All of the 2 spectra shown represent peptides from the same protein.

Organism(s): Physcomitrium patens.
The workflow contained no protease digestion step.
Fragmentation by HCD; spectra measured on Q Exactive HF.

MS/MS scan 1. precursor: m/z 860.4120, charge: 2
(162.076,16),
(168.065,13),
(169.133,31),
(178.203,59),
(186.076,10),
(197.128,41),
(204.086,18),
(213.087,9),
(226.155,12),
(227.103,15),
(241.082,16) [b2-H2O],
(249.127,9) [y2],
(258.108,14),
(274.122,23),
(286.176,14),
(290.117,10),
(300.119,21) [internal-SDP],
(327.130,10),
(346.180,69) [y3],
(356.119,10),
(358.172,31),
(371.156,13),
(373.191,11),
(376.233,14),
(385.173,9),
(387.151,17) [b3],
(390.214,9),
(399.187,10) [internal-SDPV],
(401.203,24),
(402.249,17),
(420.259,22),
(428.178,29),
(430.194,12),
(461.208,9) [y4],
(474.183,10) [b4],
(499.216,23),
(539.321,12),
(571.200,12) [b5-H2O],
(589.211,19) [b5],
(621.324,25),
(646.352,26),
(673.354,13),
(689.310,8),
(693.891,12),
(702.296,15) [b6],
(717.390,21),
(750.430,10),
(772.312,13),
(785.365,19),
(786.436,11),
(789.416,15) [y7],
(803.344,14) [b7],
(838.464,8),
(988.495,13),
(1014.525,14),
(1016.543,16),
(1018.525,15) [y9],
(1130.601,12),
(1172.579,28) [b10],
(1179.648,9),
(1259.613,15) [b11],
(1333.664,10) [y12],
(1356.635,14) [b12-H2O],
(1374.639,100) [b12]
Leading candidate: [Acetyl]-SEQSDLTQKISDPVM (99%)

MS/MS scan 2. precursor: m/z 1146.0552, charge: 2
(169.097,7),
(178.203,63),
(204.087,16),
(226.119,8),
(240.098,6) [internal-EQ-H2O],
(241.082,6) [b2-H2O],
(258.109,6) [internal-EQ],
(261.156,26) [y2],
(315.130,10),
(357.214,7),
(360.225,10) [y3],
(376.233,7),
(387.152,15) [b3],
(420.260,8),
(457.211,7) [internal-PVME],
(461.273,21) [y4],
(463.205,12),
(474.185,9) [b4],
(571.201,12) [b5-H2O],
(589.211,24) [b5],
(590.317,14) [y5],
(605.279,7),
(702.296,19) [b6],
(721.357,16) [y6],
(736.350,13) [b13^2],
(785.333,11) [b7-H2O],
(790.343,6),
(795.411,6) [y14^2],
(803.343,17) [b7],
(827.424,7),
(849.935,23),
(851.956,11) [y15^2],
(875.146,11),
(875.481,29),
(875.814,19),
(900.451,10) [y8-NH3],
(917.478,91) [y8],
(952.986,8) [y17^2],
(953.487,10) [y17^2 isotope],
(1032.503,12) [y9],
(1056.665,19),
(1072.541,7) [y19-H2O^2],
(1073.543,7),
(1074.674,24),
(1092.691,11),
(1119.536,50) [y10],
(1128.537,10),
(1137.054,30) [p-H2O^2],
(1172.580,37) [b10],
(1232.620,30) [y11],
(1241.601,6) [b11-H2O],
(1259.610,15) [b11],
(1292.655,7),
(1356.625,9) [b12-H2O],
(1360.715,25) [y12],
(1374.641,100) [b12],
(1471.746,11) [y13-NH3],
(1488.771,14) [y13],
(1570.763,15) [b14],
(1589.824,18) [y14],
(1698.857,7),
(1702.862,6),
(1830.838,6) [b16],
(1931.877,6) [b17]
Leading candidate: [Acetyl]-SEQSDLTQKISDPVMETVNK (98%)

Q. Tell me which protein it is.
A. Reticulon-like protein (LOC112280554, A0A2K1KW69).

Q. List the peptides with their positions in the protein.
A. SEQSDLTQKISDPVM (2-16), SEQSDLTQKISDPVMETVNK (2-21).

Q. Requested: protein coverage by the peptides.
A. 8% of the protein: 20 of 239 residues.